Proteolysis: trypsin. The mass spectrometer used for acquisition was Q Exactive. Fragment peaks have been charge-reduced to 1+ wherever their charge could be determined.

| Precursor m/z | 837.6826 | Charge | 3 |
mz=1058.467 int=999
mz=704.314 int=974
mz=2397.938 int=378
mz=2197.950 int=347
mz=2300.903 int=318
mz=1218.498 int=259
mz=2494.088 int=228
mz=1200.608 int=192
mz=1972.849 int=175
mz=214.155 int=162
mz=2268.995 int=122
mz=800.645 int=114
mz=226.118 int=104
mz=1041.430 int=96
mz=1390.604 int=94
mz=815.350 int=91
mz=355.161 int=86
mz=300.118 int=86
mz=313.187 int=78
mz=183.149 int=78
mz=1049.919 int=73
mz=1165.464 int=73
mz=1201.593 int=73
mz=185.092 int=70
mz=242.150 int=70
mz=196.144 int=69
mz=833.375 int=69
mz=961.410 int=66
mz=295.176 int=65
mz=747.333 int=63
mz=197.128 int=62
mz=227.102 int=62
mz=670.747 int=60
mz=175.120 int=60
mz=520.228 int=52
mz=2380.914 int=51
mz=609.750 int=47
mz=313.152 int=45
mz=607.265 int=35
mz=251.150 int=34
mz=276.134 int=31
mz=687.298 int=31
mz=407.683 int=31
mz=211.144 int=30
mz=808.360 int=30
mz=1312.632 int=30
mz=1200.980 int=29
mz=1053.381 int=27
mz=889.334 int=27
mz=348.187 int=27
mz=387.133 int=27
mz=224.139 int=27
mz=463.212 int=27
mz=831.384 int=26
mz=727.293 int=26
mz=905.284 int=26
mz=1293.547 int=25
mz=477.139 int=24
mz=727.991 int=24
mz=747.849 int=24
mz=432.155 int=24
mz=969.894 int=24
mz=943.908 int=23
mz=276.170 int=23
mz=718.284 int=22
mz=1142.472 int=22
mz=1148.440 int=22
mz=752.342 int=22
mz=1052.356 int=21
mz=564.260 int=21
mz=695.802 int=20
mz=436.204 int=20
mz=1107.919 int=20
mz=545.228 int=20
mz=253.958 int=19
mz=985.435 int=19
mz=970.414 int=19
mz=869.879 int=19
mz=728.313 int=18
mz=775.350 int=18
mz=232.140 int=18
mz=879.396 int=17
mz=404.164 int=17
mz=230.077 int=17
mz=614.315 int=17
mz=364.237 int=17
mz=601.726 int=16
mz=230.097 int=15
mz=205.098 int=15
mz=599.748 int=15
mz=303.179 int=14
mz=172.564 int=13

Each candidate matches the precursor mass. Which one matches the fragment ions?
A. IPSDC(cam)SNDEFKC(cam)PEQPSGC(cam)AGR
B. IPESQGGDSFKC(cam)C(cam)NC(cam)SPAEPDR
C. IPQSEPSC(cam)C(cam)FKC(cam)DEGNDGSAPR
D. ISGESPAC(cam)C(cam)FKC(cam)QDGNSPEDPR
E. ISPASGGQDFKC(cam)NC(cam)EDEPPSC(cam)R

Choice A, IPSDC(cam)SNDEFKC(cam)PEQPSGC(cam)AGR. In terms of matched b and y ions, the counts are 21 for A, 4 for B, 4 for C, 5 for D and 2 for E.

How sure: 0.99
Matched peaks: 175.120 [y1], 232.140 [y2], 303.179 [y3], 463.212 [y4], 520.228 [y5], 607.265 [y6], 704.314 [y7], 961.410 [y9], 1058.467 [y10], 1218.498 [y11], 609.750 [y11 2+], 747.333 [y13 2+], 969.894 [y17 2+], 1049.919 [y18 2+], 2300.903 [y20], 2397.938 [y21], 211.144 [b2], 889.334 [b8], 1165.464 [b10], 1293.547 [b11], 727.293 [b12 2+], 687.298 [y7-NH3], 815.350 [y8-NH3], 407.683 [y8-H2O 2+], 1041.430 [y10-NH3], 2380.914 [y21-NH3], 1148.440 [b10-NH3], 718.284 [b12-H2O 2+], 183.149 [a2], 185.092 [int PS], 226.118 [int QP], 227.102 [int PE], 230.077 [int ND], 276.170 [int FK], 300.118 [int PSD], 313.152 [int QPS], 355.161 [int PEQ], 387.133 [int C(cam)PE], 436.204 [int FKC(cam)], 477.139 [int DC(cam)SN]